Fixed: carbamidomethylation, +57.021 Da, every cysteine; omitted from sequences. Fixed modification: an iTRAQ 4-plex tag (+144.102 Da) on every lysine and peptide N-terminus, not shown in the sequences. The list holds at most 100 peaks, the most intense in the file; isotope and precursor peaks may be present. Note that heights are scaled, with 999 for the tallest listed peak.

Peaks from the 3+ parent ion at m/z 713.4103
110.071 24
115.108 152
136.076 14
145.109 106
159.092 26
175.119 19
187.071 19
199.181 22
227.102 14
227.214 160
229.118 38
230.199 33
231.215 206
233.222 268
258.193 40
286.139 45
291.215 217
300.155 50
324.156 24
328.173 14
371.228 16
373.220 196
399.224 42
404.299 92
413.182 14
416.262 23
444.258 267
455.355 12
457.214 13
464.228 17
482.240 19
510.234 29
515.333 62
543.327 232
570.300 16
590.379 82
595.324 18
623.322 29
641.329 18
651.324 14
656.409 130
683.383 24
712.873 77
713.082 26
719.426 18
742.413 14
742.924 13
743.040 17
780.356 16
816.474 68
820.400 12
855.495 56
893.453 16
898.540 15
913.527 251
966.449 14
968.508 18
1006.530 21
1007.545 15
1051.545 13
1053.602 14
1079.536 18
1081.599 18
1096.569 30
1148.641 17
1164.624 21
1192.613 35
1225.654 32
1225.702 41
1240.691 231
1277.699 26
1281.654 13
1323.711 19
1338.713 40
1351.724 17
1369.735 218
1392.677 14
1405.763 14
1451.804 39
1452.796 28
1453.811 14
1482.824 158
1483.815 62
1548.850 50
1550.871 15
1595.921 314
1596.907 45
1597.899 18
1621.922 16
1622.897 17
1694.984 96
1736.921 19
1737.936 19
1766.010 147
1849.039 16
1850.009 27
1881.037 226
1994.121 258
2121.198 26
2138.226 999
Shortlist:
* LDAVLIEGNRPPEWIK [99%]
Calculated monoisotopic mass: 2137.2139 Da | Explained intensity: 65% | Backbone bonds with an ion: 13 of 15 | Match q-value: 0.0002 | Organism: Neisseria gonorrhoeae | Neutral mass: 2137.209 Da | Order not fixed by the main ion series: G8-R10
Fragment matches: 115.108 reporter ion, 145.109 intact tag, 159.092 immonium W, 187.071 int. DA, 227.102 int. PE, 230.199 a1, 258.193 b1, 286.139 int. DAV, 291.215 y1, 300.155 int. IEG, 324.156 int. PPE, 328.173 int. GNR, 373.220 b2, 399.224 int. DAVL, 404.299 y2, 413.182 int. PEW, 416.262 a3, 444.258 b3, 457.214 int. EGNR, 510.234 int. PPEW, 515.333 a4, 543.327 b4, 590.379 y3, 623.322 int. PPEWI, 656.409 b5, 719.426 y4, 816.474 y5, 898.540 b7, 913.527 y6, 1225.702 b10, 1240.691 y9, 1351.724 y10-H2O, 1369.735 y10, 1482.824 y11, 1483.815 y11 M+1, 1548.850 b13, 1694.984 y13, 1766.010 y14, 1881.037 y15, 2138.226 prec

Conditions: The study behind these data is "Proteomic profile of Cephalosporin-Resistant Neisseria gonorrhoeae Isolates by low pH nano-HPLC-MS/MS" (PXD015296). Species of origin: Neisseria gonorrhoeae. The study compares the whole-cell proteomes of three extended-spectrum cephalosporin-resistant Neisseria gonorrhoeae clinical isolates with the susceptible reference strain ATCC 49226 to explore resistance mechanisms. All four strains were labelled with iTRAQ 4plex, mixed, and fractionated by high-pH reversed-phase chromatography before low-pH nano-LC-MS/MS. Sample details: material: cells; medium: GC agar; time: 20 h growth; extract: whole-cell lysate, tryptic peptides; itraq channels: reference strain ATCC 49226 (114) and three cephalosporin-resistant clinical isolates (115, 116, 117). The digest was prepared with trypsin. Data were collected on Q Exactive.